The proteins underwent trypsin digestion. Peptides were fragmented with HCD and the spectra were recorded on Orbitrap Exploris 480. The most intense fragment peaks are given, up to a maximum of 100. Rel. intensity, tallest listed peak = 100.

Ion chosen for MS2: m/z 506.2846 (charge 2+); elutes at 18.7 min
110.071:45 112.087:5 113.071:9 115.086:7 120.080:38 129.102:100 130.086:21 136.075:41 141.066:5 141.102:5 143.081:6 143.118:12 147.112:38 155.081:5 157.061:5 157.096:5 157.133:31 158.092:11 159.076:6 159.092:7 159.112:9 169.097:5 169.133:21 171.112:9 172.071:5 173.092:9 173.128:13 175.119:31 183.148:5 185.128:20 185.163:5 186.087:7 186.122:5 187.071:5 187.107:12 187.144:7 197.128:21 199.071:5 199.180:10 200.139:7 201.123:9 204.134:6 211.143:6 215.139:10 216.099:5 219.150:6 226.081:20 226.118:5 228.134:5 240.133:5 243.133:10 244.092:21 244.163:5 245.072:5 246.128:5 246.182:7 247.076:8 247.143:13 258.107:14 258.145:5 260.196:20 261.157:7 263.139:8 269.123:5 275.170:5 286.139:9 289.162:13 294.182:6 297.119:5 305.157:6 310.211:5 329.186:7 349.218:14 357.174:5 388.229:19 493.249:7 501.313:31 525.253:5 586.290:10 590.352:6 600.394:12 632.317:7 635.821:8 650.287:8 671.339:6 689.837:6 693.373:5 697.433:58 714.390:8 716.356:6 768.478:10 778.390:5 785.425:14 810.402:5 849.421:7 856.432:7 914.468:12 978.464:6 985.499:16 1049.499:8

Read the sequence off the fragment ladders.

For the precursor at m/z 506.2846 in charge state 2+, the neutral mass is 1010.555 Da.

y ions, from the C-terminus, starting at water plus a proton (19.018):
y1 175.119: +156.101 = R
y(n) 289.162: +114.043 = perhaps N, or G + G
y(n) 388.229: +99.067 = V
y(n) 501.313: +113.084 = L/I
y(n) 697.433: +196.120 = a gap consistent with P + V
y(n) 768.478: +71.045 = A
MH+ minus the last y ion: 243.08 = a gap consistent with D + Q, or E + N, or G + W

These steps get as far as [gap 243.08]A[gap 196.120]LV[gap 114.043]R, leaving the gaps open. Each L may be isoleucine.

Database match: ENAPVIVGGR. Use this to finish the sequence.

243.08: EN, 243.086 by calculation
196.120: PV, 196.121 by calculation
114.043: GG, 114.043 by calculation
Its calculated mass is 1010.551 Da, and the precursor gives 1010.555.

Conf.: 0.99
Assignments: {"immonium R-NH3": 112.087, "y(1)-NH3": 158.092, "y(1)": 175.119, "a(2)": 216.099, "b(2)-H2O": 226.081, "b(2)": 244.092, "y(3)": 289.162, "b(3)-H2O": 297.119, "PVI internal": 310.211, "y(7) 2+": 349.218, "y(4)": 388.229, "y(5)": 501.313, "y(7)": 697.433, "y(8)": 768.478}